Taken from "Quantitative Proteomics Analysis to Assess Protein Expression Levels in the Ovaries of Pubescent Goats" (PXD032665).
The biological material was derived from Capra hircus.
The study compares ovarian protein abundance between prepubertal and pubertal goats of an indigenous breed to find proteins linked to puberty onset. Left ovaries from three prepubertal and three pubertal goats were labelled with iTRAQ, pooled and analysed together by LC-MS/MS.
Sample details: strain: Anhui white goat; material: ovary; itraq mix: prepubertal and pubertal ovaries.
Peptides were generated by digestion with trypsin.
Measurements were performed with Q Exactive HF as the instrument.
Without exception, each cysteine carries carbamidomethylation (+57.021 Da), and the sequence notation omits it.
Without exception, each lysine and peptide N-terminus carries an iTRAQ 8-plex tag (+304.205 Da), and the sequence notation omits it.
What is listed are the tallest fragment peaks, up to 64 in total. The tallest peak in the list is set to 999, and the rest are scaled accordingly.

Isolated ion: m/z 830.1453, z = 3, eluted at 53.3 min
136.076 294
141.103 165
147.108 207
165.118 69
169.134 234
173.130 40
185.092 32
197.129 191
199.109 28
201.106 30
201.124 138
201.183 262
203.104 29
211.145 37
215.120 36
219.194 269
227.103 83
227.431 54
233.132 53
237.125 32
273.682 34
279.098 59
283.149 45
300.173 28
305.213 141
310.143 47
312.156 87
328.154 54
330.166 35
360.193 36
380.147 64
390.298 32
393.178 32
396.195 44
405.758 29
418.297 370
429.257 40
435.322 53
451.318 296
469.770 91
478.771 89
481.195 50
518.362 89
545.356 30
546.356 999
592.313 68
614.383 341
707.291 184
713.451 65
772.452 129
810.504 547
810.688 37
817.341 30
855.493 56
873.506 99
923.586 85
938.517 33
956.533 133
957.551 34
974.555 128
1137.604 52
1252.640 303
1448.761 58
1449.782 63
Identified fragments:
b2 546.356
y4 810.504
b1 418.297
y2 614.383
b8 1252.640
y1 451.318
imm Y 136.076
int. PV-CO 169.134
int. PV 197.129
int. PQ[+0.9840]TTYD 707.291
intact tag 305.213
int. TV 201.124
b6-H2O 956.533
b4 772.452
b6 974.555
b5 873.506
a2 518.362
int. DIT-H2O 312.156
y5 923.586
int. PQ[+0.9840] 227.103
y3 713.451
int. TYD 380.147
int. YD 279.098
b10-H2O 1448.761
b5-H2O 855.493
int. PQ[+0.9840]T 328.154
b7 1137.604
int. TTYD 481.195
int. PQ[+0.9840]T-H2O 310.143
int. TV-CO 173.130
int. LP 211.145
int. PVY 360.193
int. DIT 330.166
int. TT-H2O 185.092
a1 390.298
y4++ 405.758
int. TT 203.104
int. PQ[+0.9840]-CO 199.109
Top hit: LQPQ[+0.9840]TTYDITVLPVYK (98%)
Modifications: deamidation on Q4
Chemical formula: C102[13C]14H186N24[15N]2O33
Share of listed intensity explained: 75%
Bond coverage: 12 of 15
Source protein: Collagen type XII alpha 1 chain (COL12A1, A0A452F8J7)
Position in protein: 1052-1067
Organism: Capra hircus
Neutral mass: 2487.414 Da